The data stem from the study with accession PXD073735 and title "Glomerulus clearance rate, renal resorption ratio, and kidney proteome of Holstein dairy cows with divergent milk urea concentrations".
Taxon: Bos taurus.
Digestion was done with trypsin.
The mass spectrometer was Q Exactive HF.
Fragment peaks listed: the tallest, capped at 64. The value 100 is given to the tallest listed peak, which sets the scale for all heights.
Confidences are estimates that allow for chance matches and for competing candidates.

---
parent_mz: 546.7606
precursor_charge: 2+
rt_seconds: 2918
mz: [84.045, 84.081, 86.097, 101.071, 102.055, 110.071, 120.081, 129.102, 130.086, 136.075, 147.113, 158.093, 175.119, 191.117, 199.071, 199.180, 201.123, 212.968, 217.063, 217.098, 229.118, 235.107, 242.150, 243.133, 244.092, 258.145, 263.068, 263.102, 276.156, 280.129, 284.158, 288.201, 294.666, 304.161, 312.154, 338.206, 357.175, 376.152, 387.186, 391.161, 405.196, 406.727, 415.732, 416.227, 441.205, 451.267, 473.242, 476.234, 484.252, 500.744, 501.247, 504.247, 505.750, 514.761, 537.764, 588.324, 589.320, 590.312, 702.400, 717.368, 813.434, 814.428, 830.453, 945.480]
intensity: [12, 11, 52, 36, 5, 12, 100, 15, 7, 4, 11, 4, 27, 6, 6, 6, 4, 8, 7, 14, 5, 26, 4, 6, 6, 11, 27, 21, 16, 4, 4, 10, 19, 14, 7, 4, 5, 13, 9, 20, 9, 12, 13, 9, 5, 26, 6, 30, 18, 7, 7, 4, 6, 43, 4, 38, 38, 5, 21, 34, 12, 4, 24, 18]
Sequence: M[+15.9949]DLEHYLR - 99%
Calculated monoisotopic mass: 1091.5070 Da
Backbone bonds with an ion: 7 of 7
From protein: Low-density lipoprotein receptor-related protein 2 (LRP2, F1N6H1)
Species: Bos taurus
Stretches of unproven order: none
Fragment ions: 175.119 is y1, 288.201 is y2, 451.267 is y3, 588.324 is y4, 294.666 is y4^2, 717.368 is y5, 830.453 is y6, 415.732 is y6^2, 945.480 is y7, 473.242 is y7^2, 263.068 is b2, 376.152 is b3, 158.093 is y1-NH3, 813.434 is y6-NH3, 406.727 is y6-H2O^2, 199.071 is b2-CH4SO, 312.154 is b3-CH4SO, 514.761 is p-CH4SO^2, 84.045 is E-H2O immonium, 86.097 is L/I immonium, 102.055 is E immonium, 110.071 is H immonium, 136.075 is Y immonium
Likely interfering peptide: FDQLLAEEK (2+, m/z 546.78): 147.113 is y1, 263.102 is b2, 276.156 is y2, 391.161 is b3, 405.196 is y3, 476.234 is y4, 504.247 is b4, 589.320 is y5, 702.400 is y6